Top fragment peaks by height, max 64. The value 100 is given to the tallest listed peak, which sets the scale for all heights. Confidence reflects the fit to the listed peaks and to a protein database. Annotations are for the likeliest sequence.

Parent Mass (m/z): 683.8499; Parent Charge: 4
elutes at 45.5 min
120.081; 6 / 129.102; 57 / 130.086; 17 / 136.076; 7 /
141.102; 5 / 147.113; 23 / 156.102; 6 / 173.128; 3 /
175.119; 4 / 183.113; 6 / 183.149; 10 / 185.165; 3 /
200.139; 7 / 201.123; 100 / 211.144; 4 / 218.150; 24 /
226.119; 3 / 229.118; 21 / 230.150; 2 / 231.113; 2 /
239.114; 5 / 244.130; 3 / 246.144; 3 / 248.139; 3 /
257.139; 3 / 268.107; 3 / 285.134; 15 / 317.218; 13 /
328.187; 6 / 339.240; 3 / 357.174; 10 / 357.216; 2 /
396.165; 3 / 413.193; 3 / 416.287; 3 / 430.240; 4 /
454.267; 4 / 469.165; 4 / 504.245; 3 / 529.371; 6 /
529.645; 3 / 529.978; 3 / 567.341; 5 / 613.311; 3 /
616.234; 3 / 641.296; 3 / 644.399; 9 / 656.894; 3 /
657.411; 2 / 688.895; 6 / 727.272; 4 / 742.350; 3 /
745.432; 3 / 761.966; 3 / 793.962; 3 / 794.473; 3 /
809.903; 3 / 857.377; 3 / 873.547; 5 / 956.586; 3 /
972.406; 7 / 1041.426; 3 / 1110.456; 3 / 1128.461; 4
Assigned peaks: 147.11 is y1 +K; 218.15 is y2 +A; 317.22 is y3 +V; 416.29 is y4 +V; 529.37 is y5 +L; 644.40 is y6 +D; 873.55 is y8 +TK; 688.90 is y12^2+; 745.43 is y13^2+ +L; 793.96 is y14^2+ +P; 529.65 is y14^3+; 229.12 is b2 +DI; 357.17 is b3 +Q; 504.25 is b4 +F; 742.35 is b6 +HT; 857.38 is b7 +D; 972.41 is b8 +D; 129.10 is y1-18; 130.09 is y1-17; 200.14 is y2-18; 656.89 is y12-64^2+; 761.97 is y14-64^2+; 1041.43 is b9-18; 1128.46 is b10-18; 201.12 is a2; 183.15 is PL-28 internal; 211.14 is PL internal; 230.15 is TK internal; 239.11 is HT internal; 244.13 is KD internal; 257.14 is FH-28 internal; 285.13 is FH internal; 328.19 is DLV internal; 339.24 is PLK internal; 413.19 is QFH internal; 454.27 is PLKD internal; 469.17 is HTDD internal; 120.08 is imm(F); 529.98 is y14^3+ M+1
Ranking: {"DIQFHTDDSSPLKDIM[Oxidation]TKDLVVAK": "99%"}
Molecular formula: C119H194N30O41S | Calculated monoisotopic mass: 2731.3738 Da | Precursor mass error: -1.2 ppm | Intensity explained: 82% | Neutral mass: 2731.370 Da

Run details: Proteolytic enzyme: trypsin. Instrument = Q Exactive; fragmentation = HCD.